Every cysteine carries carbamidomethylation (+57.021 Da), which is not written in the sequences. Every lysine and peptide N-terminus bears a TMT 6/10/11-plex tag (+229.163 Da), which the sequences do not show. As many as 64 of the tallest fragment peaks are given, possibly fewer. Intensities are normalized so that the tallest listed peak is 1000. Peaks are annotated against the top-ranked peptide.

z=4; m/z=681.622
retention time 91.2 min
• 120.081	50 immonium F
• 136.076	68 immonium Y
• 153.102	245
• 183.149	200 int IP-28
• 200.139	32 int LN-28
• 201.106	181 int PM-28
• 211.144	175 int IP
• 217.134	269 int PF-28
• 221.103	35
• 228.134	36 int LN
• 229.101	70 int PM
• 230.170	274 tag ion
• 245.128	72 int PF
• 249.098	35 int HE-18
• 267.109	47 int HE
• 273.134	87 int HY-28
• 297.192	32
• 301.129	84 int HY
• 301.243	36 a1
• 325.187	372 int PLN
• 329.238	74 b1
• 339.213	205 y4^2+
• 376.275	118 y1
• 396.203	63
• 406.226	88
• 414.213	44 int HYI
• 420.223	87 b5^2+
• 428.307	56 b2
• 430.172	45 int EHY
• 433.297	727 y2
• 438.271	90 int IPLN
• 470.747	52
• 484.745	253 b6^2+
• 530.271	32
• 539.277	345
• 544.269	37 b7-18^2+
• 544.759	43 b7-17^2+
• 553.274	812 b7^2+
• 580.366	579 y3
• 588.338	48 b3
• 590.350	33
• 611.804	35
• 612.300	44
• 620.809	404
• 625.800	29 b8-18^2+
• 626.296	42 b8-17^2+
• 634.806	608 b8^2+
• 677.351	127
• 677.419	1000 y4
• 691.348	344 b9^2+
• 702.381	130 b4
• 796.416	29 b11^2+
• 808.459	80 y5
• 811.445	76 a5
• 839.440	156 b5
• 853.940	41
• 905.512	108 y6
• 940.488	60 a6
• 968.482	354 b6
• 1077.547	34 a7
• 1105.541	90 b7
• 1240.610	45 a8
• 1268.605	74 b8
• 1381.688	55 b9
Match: VVCNHEHYIPLNLPMPFGK, probability 99%
Modified residues: only the fixed ones
Theoretical neutral mass: 2722.4493 Da
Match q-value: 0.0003
Protein: Dedicator of cytokinesis protein 9 (Dock9, Q8BIK4)

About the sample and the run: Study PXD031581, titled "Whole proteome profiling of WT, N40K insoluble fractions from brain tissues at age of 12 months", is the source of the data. Sample source (organism): Mus musculus. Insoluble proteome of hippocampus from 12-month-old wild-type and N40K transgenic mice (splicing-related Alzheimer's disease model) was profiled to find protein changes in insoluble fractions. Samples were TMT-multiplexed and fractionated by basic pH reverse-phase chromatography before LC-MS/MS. Conditions of this sample: run type: fraction series; material: hippocampus; time: 12 months of age; extract: RIPA-insoluble fraction (8 M urea, 2% SDS); tmt mix: wild type and N40K transgenic; fraction: 32. Proteolysis was carried out with trypsin. Acquisition: HCD on Q Exactive HF.